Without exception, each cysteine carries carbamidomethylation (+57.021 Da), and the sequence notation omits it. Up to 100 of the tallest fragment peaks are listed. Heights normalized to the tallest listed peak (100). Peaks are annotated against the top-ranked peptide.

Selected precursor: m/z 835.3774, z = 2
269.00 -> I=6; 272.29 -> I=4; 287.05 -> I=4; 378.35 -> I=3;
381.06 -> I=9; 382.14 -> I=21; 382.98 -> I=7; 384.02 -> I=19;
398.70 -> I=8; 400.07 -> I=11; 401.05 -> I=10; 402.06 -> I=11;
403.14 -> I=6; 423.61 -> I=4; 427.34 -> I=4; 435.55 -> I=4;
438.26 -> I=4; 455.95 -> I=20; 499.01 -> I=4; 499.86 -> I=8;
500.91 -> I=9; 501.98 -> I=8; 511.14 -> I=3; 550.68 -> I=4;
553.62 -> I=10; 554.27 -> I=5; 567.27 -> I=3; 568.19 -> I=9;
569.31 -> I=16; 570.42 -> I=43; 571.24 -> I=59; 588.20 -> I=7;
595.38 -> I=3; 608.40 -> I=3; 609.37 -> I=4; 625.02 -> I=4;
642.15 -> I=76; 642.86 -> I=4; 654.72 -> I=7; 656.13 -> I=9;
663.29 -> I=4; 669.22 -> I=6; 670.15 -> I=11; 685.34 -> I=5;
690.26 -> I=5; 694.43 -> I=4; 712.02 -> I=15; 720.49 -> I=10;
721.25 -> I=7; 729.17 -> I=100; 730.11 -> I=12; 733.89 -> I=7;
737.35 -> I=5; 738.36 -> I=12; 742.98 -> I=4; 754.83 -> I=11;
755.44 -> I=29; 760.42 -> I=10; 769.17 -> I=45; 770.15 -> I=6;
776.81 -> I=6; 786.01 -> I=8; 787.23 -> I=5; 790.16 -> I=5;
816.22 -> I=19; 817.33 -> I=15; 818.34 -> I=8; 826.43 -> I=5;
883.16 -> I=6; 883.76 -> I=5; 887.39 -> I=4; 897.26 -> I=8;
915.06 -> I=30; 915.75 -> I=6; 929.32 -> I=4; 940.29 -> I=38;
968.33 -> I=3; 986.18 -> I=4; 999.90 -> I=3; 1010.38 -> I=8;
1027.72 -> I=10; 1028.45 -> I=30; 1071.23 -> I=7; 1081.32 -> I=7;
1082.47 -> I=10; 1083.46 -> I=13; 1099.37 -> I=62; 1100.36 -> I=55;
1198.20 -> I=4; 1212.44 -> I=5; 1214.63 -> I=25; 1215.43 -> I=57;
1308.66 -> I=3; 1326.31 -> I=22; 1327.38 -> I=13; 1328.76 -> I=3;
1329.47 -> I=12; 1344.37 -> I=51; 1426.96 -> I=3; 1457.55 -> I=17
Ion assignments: 455.95 = y4; 571.24 = y5 +D; 642.15 = y6 +A; 755.44 = y7 +L; 940.29 = y9 +GQ; 1100.36 = y10 +C; 550.68 = y10++; 1215.43 = y11 +D; 1344.37 = y12 +E; 1457.55 = y13 +I; 729.17 = y13++; 570.42 = b5; 1028.45 = b9; 1099.37 = b10 +A; 1214.63 = b11 +D; 1329.47 = b12 +D; 737.35 = y7-H2O; 897.26 = b8-H2O; 1010.38 = b9-H2O; 427.34 = a4; 887.39 = a8; 769.17 = b14++ or b7-H2O; 1082.47 = b10-NH3 or y10-H2O; 826.43 = parent-H2O++
Candidate sequences:
#1 VLIEDCGQLADDHAN	0.99
PTMs: only the fixed ones
Formula: C68H108N20O27S
Theoretical neutral mass: 1668.7413 Da
Backbone bonds with an ion: 10 of 14
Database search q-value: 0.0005
Protein match: Peptidyl-prolyl cis-trans isomerase (Os09g0571400, A3C1Q8)
Organism: Oryza sativa

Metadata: Material from Oryza sativa was analysed. Experimental condition: material: undifferentiated cultured cells; extract: tryptic digest; fraction: SCX fraction 1. Digestion enzyme: trypsin. Source instrument: LTQ Orbitrap. The fragment scans are low resolution (about ±0.5 m/z).